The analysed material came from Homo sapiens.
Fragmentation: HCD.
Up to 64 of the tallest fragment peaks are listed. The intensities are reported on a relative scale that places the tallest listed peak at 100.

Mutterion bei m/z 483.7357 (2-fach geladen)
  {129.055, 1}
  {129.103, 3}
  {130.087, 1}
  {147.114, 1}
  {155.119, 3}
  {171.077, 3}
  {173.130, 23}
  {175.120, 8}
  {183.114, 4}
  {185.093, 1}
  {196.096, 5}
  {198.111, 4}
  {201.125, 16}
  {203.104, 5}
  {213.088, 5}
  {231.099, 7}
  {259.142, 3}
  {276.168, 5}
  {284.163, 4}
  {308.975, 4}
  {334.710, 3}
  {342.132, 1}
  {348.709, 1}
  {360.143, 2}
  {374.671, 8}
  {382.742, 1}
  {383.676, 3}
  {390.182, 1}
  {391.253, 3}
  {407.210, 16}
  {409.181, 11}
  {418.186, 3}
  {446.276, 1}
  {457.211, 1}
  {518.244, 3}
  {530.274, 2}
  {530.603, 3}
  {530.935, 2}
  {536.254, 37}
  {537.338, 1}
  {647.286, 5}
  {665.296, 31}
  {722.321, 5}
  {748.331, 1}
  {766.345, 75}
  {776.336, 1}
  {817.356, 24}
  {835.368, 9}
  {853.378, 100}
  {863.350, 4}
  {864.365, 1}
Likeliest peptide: ISTEEMTR, high
Modified residues: none; Chemical formula: C38H67N11O16S; Calculated monoisotopic mass: 965.4488 Da; Precursor error: +8.3 ppm; Matched intensity: 80%; Bond coverage: 7 of 7; Organism: Homo sapiens; Measured neutral mass: 965.457 Da; Stretches of unproven order: none
Labelled peaks:
| m/z | ion |
|---|---|
| 173.130 | a2 |
| 175.120 | y1 |
| 183.114 | b2-H2O |
| 201.125 | b2 |
| 203.104 | internal-TE-CO |
| 213.088 | internal-TE-H2O |
| 231.099 | internal-TE |
| 259.142 | y2-NH3 |
| 276.168 | y2 |
| 284.163 | b3-H2O |
| 342.132 | internal-TEE-H2O |
| 360.143 | internal-TEE |
| 374.671 | y6-H2O++ |
| 383.676 | y6++ |
| 390.182 | y3-NH3 |
| 407.210 | y3 |
| 418.186 | y7-H2O++ |
| 518.244 | y4-H2O |
| 536.254 | y4 |
| 647.286 | y5-H2O |
| 665.296 | y5 |
| 748.331 | y6-H2O |
| 766.345 | y6 |
| 835.368 | y7-H2O |
| 853.378 | y7 |